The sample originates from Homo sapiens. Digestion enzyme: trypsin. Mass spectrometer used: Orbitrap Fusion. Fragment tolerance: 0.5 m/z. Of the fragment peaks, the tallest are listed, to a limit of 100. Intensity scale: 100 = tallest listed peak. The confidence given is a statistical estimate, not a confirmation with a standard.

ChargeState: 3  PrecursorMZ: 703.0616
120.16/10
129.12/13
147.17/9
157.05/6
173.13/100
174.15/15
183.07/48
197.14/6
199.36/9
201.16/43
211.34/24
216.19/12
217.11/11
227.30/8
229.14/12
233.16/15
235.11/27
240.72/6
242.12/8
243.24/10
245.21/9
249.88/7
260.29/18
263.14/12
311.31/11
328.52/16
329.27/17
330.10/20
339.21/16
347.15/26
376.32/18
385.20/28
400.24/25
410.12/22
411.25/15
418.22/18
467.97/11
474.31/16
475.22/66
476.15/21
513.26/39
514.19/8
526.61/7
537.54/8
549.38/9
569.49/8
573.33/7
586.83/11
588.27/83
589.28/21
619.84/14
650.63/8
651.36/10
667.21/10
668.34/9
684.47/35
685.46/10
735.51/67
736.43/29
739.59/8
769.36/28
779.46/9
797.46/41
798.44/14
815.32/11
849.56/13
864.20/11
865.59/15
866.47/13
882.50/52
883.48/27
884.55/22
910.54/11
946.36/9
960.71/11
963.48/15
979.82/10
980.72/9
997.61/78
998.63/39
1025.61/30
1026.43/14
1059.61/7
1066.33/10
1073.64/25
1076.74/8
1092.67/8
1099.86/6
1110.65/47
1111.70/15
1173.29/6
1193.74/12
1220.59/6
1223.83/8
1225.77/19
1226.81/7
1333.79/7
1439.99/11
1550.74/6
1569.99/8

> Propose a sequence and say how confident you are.
SLPIKESEIIDFFLGASLK
ID confidence: very strong

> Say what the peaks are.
{"a2": 173.13, "y6": 588.27, "b9 or y9": 997.61, "y7": 735.51, "y5": 475.22, "y8": 882.50, "b2-H2O": 183.07, "y10 or b10": 1110.65, "b2": 201.16, "y7 M+1": 736.43, "y8 M+1": 883.48, "y3": 347.15, "y4-H2O": 400.24, "y5 M+1": 476.15, "y6 M+1": 589.28, "b11": 1225.77, "y2": 260.29, "y4": 418.22, "y3-H2O": 329.27, "y1-H2O": 129.12, "y2-NH3": 243.24, "imm F": 120.16, "b6-NH3": 651.36, "y1": 147.17, "b10-H2O or y10-H2O": 1092.67, "y11": 1223.83, "b11 M+1": 1226.81, "y14-H2O": 1550.74}

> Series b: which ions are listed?
b2 and b11.

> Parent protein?
Small ribosomal subunit protein uS5 (RPS2, P15880), residues 85 to 103.

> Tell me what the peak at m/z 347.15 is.
The signal at m/z 347.15 corresponds to y3, namely the last 3 residues (SLK), charge 1+.